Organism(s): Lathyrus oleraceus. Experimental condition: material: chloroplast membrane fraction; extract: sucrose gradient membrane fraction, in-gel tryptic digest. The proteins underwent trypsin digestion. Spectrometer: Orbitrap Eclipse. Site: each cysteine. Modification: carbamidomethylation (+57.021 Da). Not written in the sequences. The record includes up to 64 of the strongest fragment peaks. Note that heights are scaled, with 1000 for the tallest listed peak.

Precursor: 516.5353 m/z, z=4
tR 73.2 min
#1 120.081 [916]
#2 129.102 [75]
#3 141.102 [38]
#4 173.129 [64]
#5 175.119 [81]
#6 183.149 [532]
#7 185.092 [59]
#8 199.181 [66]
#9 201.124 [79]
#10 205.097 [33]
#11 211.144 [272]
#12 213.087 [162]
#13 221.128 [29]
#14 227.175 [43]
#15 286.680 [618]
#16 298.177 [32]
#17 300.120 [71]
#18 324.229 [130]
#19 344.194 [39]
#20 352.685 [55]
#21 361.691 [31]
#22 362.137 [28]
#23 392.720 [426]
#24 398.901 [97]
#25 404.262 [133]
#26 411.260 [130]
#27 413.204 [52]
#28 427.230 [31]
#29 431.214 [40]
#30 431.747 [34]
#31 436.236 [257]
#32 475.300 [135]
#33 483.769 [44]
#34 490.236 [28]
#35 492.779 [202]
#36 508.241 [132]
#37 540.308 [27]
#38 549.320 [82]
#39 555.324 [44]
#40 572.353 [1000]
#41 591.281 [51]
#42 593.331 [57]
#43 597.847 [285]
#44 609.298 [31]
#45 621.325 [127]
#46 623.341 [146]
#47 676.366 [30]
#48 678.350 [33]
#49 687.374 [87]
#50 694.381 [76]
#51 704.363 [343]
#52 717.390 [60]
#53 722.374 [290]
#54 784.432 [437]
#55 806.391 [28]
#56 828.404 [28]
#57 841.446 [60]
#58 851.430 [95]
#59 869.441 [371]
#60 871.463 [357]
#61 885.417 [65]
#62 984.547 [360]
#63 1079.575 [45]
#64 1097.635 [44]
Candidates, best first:
1. KYSEITFPILSPDPATKR (confidence 99%)
Modified residues: none | Error: +1.1 ppm | Bond coverage: 13 of 17 | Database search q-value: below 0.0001 | Source protein: Cytochrome f (petA, P00155) | Location: 157-174 | Organism: Pisum sativum | Observed mass: 2062.112 Da | Stretches of unproven order: K1-E4, T16-K17
Fragment annotation: y1 = 175.119; y3 = 404.262; y4 = 475.300; y5 = 572.353; y5^2 = 286.680; y6 = 687.374; y6^2 = 344.194; y7 = 784.432; y7^2 = 392.720; y8 = 871.463; y8^2 = 436.236; y9 = 984.547; y9^2 = 492.779; y10 = 1097.635; y10^2 = 549.320; y11^2 = 597.847; y11^3 = 398.901; b4 = 508.241; b5 = 621.325; b6 = 722.374; b6^2 = 361.691; b7 = 869.441; b9 = 1079.575; y5-NH3 = 555.324; y8-H2O^2 = 427.230; y9-H2O^2 = 483.769; b4-H2O = 490.236; b6-H2O = 704.363; b6-H2O^2 = 352.685; b7-H2O = 851.430; a5 = 593.331; a6 = 694.381; a7 = 841.446; internal-LS-CO = 173.129; internal-PI-CO = 183.149; internal-SP = 185.092; internal-IL-CO = 199.181; internal-LS = 201.124; internal-PI = 211.144; internal-PD = 213.087; internal-IL = 227.175; internal-LSP = 298.177; internal-SPD = 300.120; internal-PIL = 324.229; internal-PILS = 411.260; internal-LSPD = 413.204; internal-SEIT = 431.214; internal-PILSPD = 623.341; immonium F = 120.081